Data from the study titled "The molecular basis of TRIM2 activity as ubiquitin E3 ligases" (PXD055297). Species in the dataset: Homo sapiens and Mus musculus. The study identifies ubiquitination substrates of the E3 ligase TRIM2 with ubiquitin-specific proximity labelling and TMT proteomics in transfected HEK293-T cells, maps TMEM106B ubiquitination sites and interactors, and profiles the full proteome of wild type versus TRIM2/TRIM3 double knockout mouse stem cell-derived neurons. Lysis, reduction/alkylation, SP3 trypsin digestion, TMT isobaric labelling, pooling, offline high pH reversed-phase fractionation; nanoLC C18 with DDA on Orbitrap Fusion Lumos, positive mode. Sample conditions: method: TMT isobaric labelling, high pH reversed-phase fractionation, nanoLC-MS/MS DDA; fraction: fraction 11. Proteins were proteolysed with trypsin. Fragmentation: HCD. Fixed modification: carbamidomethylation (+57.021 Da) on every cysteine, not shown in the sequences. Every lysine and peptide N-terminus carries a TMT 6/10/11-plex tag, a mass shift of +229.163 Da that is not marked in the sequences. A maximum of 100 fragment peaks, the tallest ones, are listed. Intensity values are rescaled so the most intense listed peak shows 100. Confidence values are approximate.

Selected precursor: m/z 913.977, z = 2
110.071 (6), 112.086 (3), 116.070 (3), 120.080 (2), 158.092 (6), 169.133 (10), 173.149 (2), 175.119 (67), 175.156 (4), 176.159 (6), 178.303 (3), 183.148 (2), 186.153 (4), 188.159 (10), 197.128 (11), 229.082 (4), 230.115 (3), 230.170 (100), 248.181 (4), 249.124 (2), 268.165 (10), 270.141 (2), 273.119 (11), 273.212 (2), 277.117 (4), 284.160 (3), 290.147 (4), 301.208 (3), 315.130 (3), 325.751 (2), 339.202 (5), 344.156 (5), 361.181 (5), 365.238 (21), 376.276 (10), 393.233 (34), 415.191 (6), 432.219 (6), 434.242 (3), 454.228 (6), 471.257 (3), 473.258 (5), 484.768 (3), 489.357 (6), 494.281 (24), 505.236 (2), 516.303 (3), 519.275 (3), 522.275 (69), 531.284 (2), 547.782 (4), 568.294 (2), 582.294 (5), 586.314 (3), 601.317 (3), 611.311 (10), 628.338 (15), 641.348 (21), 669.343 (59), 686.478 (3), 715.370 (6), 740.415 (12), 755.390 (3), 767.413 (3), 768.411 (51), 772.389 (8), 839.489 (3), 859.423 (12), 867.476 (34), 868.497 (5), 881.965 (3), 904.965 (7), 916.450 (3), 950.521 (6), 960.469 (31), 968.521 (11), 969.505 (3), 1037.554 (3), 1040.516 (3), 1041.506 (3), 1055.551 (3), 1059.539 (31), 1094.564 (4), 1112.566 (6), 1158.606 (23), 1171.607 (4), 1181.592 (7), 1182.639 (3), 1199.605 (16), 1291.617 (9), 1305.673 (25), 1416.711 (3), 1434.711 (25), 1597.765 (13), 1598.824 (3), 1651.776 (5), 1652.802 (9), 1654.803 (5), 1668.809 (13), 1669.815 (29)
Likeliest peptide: YEFVVTSGSPVAADR (prob. 99%)
Chemical formula: C79[13C]4H128N19[15N]O26; Theoretical neutral mass: 1825.9413 Da; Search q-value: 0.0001; Observed mass: 1825.939 Da; Order not shown by the fragments: none
Peak labels:
112.086 Imm-R-NH3
120.080 Imm-F
158.092 y1-NH3
169.133 int PV-CO
175.119 y1
197.128 int PV
230.170 cleaved tag
249.124 int EF-CO
268.165 int PVA
273.119 y2-NH3
277.117 int EF
284.160 int SPV
290.147 y2
339.202 int PVAA
344.156 y3-NH3
361.181 y3
365.238 a1
393.233 b1
415.191 y4-NH3
432.219 y4
454.228 int PVAAD
494.281 a2
522.275 b2
531.284 y5
611.311 y6-NH3
628.338 y6
641.348 a3
669.343 b3
715.370 y7
740.415 a4
768.411 b4
772.389 y8
859.423 y9
867.476 b5
904.965 precursor-H2O^2+
950.521 b6-H2O
960.469 y10
968.521 b6
1037.554 b7-H2O
1055.551 b7
1059.539 y11
1094.564 b8-H2O
1112.566 b8
1158.606 y12
1171.607 a9
1181.592 b9-H2O
1199.605 b9
1305.673 y13
1416.711 y14-H2O
1434.711 y14
1652.802 b14